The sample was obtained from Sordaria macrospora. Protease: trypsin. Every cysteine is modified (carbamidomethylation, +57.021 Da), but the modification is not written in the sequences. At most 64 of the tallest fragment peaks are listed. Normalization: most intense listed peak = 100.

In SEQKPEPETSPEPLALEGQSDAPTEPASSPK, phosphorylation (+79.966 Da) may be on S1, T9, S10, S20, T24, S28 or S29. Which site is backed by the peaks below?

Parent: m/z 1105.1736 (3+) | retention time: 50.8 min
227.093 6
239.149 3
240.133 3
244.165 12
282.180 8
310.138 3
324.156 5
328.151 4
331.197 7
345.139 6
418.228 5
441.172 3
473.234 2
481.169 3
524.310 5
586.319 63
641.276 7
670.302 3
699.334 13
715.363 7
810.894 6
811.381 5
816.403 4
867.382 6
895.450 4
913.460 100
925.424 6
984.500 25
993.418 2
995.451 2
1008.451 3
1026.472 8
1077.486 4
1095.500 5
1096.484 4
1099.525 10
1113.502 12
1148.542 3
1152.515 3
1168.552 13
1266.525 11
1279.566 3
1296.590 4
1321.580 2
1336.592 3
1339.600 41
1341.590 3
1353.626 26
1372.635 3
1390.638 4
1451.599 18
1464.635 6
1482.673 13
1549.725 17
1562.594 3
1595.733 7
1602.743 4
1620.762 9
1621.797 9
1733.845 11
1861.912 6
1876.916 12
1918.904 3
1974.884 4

Answer: S20 (SEQKPEPETSPEPLALEGQS[Phospho]DAPTEPASSPK). Fits S20, not T24: y9 at 913.460, y10 at 984.500 and y11 at 1099.525. The assignment to S20 agrees with y6 at 586.319, y9 at 913.460 and y10 at 984.500, while the assignment to S28 does not. Compatible with y6 at 586.319, y9 at 913.460 and y10 at 984.500: S20. Not compatible: S29.

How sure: 99%
Fragment ions: 913.460: y9; 586.319: y6; 1339.600: b12; 1353.626: y14-H3PO4; 984.500: y10; 1451.599: y14; 1549.725: b14; 699.334: b6; 1168.552: y12-H3PO4; 1482.673: y15-H3PO4; 1876.916: y19-H3PO4; 1113.502: b10; 244.165: y2; 1266.525: y12; 1733.845: b16; 1099.525: y11; 1620.762: b15; 1026.472: b9; 282.180: internal-PLA; 715.363: y7; 1595.733: y16-H3PO4; 641.276: internal-PEPETS; 331.197: y3; 810.894: b15(2+); 925.424: b8; 345.139: b3; 1095.500: b10-H2O; 324.156: internal-PEP; 524.310: internal-PLALE; 418.228: y4; 1974.884: y19; 1296.590: y13-H3PO4; 1096.484: b10-NH3; 328.151: internal-PET; 1602.743: b15-H2O; 895.450: y9-H2O; 816.403: y8; 310.138: internal-PET-H2O; 670.302: b12(2+); 1008.451: b9-H2O; 473.234: b4; 1321.580: b12-H2O